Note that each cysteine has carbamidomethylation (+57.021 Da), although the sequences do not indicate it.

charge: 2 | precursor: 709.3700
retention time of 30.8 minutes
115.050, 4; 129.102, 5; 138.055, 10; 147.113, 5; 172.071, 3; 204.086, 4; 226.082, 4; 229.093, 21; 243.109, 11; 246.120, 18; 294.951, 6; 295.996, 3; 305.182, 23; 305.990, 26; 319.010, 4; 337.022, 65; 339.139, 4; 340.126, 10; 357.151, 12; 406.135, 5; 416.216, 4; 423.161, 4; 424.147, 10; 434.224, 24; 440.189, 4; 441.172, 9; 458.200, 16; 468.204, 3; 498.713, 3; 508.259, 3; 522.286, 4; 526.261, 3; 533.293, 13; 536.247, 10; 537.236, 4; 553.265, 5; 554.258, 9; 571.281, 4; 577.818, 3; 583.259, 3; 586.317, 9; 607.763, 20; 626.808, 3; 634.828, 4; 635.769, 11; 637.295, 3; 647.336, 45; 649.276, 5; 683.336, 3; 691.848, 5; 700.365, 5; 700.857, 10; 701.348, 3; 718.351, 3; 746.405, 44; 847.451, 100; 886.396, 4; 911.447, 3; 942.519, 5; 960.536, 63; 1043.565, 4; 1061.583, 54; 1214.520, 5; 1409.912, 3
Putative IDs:
1) GGNQTLTVNVEGTK 0.99
Modifications: none; Calculated mass: 1416.7209 Da; Precursor error: +3.2 ppm; Bonds covered: 11 of 13; Organism: Homo sapiens; Observed mass: 1416.725 Da; Order not shown by the fragments: G12-T13
Annotation: 115.05 -> b2, 129.10 -> y1-H2O, 147.11 -> y1, 172.07 -> int. GN, 229.09 -> b3, 243.11 -> int. NQ, 305.18 -> y3, 339.14 -> b4-H2O, 340.13 -> b4-NH3, 357.15 -> b4, 416.22 -> y4-H2O, 434.22 -> y4, 440.19 -> b5-H2O, 441.17 -> b5-NH3, 458.20 -> b5, 522.29 -> y10-H2O^2+, 533.29 -> y5, 554.26 -> b6-NH3, 571.28 -> b6, 586.32 -> y11-H2O^2+, 647.34 -> y6, 700.37 -> prec-H2O^2+, 700.86 -> prec-NH3^2+, 746.41 -> y7, 847.45 -> y8, 942.52 -> y9-H2O, 960.54 -> y9, 1043.57 -> y10-H2O, 1061.58 -> y10

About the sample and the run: Sample species: Homo sapiens. MS/MS fragmentation: HCD.